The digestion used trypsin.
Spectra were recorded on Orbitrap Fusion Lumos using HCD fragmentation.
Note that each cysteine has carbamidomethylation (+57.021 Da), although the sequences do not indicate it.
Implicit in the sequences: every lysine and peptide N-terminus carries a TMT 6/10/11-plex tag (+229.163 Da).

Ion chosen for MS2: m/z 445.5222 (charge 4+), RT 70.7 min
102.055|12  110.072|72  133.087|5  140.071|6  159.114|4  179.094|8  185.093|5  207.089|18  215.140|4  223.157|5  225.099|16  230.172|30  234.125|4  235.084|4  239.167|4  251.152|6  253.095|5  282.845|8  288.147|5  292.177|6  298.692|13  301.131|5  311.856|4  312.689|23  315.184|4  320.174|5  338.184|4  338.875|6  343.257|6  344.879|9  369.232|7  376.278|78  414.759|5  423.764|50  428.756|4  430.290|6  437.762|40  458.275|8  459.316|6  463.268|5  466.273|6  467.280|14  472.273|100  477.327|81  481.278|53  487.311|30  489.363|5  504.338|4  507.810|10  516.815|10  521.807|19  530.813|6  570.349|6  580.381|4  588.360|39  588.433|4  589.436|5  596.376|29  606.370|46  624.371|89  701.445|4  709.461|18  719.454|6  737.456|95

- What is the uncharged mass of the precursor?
  A neutral mass of 1778.060 Da follows from (m/z − 1.00728) × 4.

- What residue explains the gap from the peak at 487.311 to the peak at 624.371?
  A gap of 137.060 fits histidine (H), residue mass 137.059.

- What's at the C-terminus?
  Lysine [K].

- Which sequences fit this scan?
  LSGHLHSVIETK
Posterior probability: 0.99
Not ruled out: -

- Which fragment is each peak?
  472.273: b7-18^2 | 737.456: b5 | 624.371: b4 | 477.327: y2 | 376.278: y1 | 110.072: H immonium | 481.278: b7^2 | 606.370: y3 | 437.762: b6^2 | 588.360: y3-18 | 230.172: tag ion | 487.311: b3 | 596.376: a4 | 312.689: b4^2 | 521.807: y7^2 | 709.461: a5 | 207.089: internal HS-18 | 225.099: internal HS | 102.055: E immonium | 369.232: b5^2 | 343.257: b1 | 530.813: b8^2 | 430.290: b2 | 251.152: internal HL | 459.316: a3 | 292.177: b6^3 | 719.454: y4 | 320.174: internal LHS-18 | 223.157: internal HL-28 | 701.445: y4-18 | 239.167: y2^2 | 338.184: internal LHS | 428.756: b6-18^2

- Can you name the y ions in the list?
  y1, y2, y3, y4 and y7.

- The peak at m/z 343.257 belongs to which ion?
  Identity of m/z 343.257: b1 - the first residue (L), charge 1+.

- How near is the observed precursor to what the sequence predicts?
  Error +7.9 ppm vs. calculated m/z 445.5187.

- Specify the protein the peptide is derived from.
  Flagellar motor switch protein FliM (Dhaf_4143, B8FTQ9), residues 70 to 81.